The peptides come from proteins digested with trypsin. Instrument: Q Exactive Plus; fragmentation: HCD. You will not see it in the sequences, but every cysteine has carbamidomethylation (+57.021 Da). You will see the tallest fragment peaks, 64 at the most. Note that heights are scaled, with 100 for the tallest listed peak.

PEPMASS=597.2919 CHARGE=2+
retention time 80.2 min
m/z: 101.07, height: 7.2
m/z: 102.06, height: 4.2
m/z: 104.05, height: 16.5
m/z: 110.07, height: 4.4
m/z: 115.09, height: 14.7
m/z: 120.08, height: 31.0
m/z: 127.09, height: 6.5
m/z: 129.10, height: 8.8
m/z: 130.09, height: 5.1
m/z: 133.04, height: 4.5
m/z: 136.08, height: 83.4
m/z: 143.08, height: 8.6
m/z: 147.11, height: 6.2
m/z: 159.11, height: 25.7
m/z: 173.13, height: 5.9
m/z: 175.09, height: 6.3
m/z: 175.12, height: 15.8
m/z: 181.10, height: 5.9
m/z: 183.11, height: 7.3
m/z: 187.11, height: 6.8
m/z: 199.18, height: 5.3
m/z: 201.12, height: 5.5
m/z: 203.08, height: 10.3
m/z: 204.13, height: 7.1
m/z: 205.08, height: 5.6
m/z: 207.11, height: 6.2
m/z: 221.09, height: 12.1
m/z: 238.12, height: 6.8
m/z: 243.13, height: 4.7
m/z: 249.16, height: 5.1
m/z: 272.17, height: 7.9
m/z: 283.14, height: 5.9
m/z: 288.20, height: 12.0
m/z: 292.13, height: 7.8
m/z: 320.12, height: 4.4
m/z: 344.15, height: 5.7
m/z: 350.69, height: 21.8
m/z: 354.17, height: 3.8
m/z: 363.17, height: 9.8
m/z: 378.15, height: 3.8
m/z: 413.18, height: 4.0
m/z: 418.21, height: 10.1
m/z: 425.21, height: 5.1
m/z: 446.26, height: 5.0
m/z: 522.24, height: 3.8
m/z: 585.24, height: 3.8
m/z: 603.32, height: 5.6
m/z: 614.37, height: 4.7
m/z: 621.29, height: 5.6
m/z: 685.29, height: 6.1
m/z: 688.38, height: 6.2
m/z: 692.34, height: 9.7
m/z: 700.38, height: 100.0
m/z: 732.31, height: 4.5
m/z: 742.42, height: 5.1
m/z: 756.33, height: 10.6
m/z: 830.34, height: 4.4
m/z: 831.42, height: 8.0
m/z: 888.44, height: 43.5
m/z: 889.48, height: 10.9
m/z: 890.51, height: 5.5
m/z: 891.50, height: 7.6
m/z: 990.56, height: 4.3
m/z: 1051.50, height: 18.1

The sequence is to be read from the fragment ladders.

Precursor at m/z 597.2919 and 2+, hence neutral mass 1192.569 Da.

y series from the C-terminal end, starting value H2O + H+ (19.018):
y1 175.12: +156.10 = R
y2 288.20: +113.08 = L/I
y4 603.32: +315.12 = a gap that could be E + W
y5 700.38: +97.06 = P
y6 831.42: +131.04 = M
y7 888.44: +57.02 = G
y8 1051.50: +163.06 = Y
Final y -> MH+: 142.08 = perhaps A + A

Starting from a proton (1.007), the b series reads from the N-terminus:
b2 143.08: +142.07 = perhaps A + A
b4 363.17: +220.09 = a gap that could be G + Y

These singly charged ions give only part of the sequence: [gap 142.07]YGMP[gap 315.12]LR. Read L as L or I.

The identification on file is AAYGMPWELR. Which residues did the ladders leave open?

AA accounts for the 142.07 gap (calc. 142.074).
WE accounts for the 315.12 gap (calc. 315.122).
Whole peptide: calculated 1192.570 Da, measured 1192.569.

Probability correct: 0.99
Marked peaks:
- imm E, 102.06
- imm M, 104.05
- a2, 115.09
- imm Y, 136.08
- b2, 143.08
- y1, 175.12
- int YG, 221.09
- int EL, 243.13
- y2, 288.20
- int AYG, 292.13
- y5++, 350.69
- b4, 363.17
- int PWE, 413.18
- y4, 603.32
- y5, 700.38
- y6, 831.42
- y7, 888.44
- y8, 1051.50